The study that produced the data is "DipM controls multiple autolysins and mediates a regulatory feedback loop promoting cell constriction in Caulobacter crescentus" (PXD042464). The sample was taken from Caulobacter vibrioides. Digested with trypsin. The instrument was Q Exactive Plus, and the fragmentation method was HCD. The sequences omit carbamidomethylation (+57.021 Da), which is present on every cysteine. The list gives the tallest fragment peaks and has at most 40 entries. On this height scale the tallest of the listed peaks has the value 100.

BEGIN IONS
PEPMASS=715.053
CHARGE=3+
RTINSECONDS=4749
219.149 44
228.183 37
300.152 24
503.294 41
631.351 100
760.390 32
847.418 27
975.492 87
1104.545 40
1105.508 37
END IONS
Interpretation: FVLADIPGLIEGASEGAGLGTR (90%)
Modifications: none | Formula: C95H155N25O31 | Intensity explained: 79% | Cleavages seen: 6 of 21 | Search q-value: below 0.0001 | From protein: GTPase Obg/CgtA (cgtA, B8GYI7) | Location: 209-230 | Protein's organism: Caulobacter vibrioides | Stretches of unproven order: F1-I10, G12-A13, G16-A17, G18-R22
Explained peaks: 631.35 [y7], 975.49 [y11], 219.15 [a2], 503.29 [y5], 1104.55 [y12], 760.39 [y8], 847.42 [y9]